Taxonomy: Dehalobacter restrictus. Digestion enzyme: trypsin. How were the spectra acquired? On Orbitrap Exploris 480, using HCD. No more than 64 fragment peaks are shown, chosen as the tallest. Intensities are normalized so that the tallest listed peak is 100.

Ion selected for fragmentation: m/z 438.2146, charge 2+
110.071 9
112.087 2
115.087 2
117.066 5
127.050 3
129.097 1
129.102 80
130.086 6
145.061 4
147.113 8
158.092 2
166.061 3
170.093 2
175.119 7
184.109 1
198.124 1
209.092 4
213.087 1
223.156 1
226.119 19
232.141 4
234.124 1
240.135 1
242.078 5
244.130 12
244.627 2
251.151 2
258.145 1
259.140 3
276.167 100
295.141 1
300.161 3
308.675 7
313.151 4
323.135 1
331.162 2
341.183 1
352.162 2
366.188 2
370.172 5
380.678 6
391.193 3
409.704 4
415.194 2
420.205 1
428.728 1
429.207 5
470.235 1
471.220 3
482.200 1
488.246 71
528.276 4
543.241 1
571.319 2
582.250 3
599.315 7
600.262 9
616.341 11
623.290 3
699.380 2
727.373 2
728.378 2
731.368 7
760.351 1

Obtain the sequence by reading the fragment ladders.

The precursor ion at m/z 438.2146 carries charge 2+, so its neutral mass is 874.415 Da.

With water plus a proton (19.018) as the starting point, the y ladder from the C-terminus reads:
y1 175.119: +156.101 = R
y2 276.167: +101.048 = T
y3 391.193: +115.026 = D
y4 488.246: +97.053 = P
y5 616.341: +128.095 = K
y6 731.368: +115.027 = D
Step from the last y ion to MH+: 144.05 = possibly G + S (order not shown)

We read the b series from the N-terminus, starting from a proton (1.007):
b2 145.061: +144.054 = possibly G + S (order not shown)
b 600.262: +455.201 = a stretch that the mass alone does not identify
Remainder from the last b ion to MH+ minus water: 257.15 = possibly E + K, or R + T (order not shown)

Together the steps give [gap 144.054]DKPDTR, with each open stretch written as its mass.

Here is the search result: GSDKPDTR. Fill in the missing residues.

144.054: GS, 144.053 by calculation
Whole peptide: calculated 874.414 Da, measured 874.415.

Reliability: 99%
What each peak is: immonium R-NH3 112.087; a(2) 117.066; b(2)-H2O 127.050; b(2) 145.061; y(1)-NH3 158.092; y(1) 175.119; PD internal 213.087; b(3)-H2O 242.078; DK internal 244.130; y(4)++ 244.627; y(2)-NH3 259.140; y(2) 276.167; y(5)-NH3++ 300.161; y(5)++ 308.675; SDK-H2O internal 313.151; SDK internal 331.162; DKP internal 341.183; y(6)++ 366.188; b(4)-H2O 370.172; y(3) 391.193; y(7)++ 409.704; precursor-H2O++ 429.207; y(4)-H2O 470.235; y(4)-NH3 471.220; y(4) 488.246; b(6)-H2O 582.250; y(5)-NH3 599.315; b(6) 600.262; y(5) 616.341; y(6) 731.368